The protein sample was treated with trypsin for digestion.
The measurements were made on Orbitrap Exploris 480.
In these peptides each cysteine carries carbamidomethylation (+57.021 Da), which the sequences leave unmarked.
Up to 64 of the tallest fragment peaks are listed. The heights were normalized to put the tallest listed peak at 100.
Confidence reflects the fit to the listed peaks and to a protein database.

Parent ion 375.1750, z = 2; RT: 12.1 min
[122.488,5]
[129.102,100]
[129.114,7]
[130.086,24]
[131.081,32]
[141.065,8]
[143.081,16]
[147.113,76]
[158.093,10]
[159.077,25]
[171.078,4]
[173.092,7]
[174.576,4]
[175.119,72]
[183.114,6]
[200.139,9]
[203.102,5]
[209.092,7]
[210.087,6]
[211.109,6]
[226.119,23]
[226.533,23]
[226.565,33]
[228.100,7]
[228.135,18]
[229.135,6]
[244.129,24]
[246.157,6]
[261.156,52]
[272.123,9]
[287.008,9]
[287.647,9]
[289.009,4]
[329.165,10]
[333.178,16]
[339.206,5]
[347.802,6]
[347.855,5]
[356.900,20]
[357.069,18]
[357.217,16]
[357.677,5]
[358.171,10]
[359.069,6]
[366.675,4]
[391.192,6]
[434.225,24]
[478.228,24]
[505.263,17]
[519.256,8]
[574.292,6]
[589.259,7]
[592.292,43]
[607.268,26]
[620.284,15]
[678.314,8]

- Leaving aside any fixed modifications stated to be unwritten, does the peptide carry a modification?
  No, there is none to report.

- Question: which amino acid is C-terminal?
  Arginine, written R.

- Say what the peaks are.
  175.12 is y1 | 607.27 is y5 | 244.13 is a3 | 478.23 is y4 | 143.08 is b2 | 158.09 is y1-17 | 272.12 is b3 | 678.31 is y6 | 589.26 is y5-18 | 129.11 is immonium R | 391.19 is y3

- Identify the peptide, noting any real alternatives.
  AAESSER
Posterior probability: 0.95

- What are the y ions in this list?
  y1, y3, y4, y5 and y6.

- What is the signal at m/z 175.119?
  Assignment for m/z 175.119: y1, i.e. the last residue (R), charge 1+.

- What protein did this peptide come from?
  TPR-like protein (DAEQUDRAFT_751381, A0A165PES9, Daedalea quercina), residues 393 to 399; number of other genes with the same peptide: 1.

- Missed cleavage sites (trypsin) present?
  Count: 0.